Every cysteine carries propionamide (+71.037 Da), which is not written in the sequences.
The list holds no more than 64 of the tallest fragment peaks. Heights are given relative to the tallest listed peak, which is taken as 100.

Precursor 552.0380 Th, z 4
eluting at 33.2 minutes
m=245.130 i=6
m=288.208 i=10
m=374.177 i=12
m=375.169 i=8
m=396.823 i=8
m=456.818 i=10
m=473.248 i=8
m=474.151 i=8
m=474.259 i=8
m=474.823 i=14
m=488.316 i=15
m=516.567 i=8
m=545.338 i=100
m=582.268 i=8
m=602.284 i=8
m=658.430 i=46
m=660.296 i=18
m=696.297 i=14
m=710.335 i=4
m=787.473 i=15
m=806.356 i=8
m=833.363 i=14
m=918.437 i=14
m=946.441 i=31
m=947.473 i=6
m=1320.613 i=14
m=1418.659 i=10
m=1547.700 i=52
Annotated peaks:
mz,ion
288.208,y2
488.316,y4
545.338,y5
658.430,y6
787.473,y7
696.297,b7
833.363,b8
946.441,b9
660.296,b12^2
1418.659,b13
1547.700,b14
516.567,b14^3
602.284,b17^3
918.437,a9
245.130,PF internal
Best match: VTEHDGGHLPFEVEIGSLIR
Conf.: confident
PTMs: none
Calculated monoisotopic mass: 2204.1226 Da
Error: +0.1 ppm
Explained intensity: 76%
Backbone bonds with an ion: 10 of 19
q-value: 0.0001
Protein: Beta-glucuronidase (LOC127364020, A0A8C4ESW4)
Location: 150-169
Stretches of unproven order: V1-G7, P10-E12, I19-R20

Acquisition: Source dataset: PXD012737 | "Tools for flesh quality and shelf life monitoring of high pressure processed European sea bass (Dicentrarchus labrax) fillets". Taxonomy: Dicentrarchus labrax. Experimental condition: run type: pooled QC. The digest was prepared with trypsin. Run on TripleTOF 5600.